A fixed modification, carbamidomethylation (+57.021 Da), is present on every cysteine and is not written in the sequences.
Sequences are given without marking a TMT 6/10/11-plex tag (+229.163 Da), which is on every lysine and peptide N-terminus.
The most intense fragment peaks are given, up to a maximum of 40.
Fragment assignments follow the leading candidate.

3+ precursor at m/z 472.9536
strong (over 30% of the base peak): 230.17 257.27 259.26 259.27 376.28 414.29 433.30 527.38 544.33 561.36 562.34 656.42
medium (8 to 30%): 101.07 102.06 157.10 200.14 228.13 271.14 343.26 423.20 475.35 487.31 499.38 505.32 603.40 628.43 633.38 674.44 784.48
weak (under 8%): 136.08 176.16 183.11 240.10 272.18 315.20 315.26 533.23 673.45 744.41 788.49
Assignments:
| m/z | ion |
|---|---|
| 376.28 | y1 |
| 505.32 | y2 |
| 562.34 | y3 |
| 633.38 | y4 |
| 343.26 | b1 |
| 414.29 | b2 |
| 527.38 | b3 |
| 656.42 | b4 |
| 784.48 | b5 |
| 487.31 | y2-H2O |
| 544.33 | y3-H2O |
| 744.41 | y5-NH3 |
| 315.26 | a1 |
| 499.38 | a3 |
| 628.43 | a4 |
| 101.07 | immonium Q |
| 102.06 | immonium E |
| 230.17 | cleaved tag |
Potential peptides:
1. IAIEQAGEK (confidence 99%)
Molecular formula: C57[13C]8H111N13[15N]2O19
Calculated monoisotopic mass: 1415.8390 Da
Precursor mass error: -0.0 ppm
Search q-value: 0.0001
Source protein: Bifunctional purine biosynthesis protein PurH (purH, P12048)
Species: Bacillus subtilis

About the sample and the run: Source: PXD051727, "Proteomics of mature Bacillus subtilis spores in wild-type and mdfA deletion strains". The sample analysed here came from Bacillus subtilis PY79. Enzyme: trypsin. Note that the instrument was Orbitrap Fusion.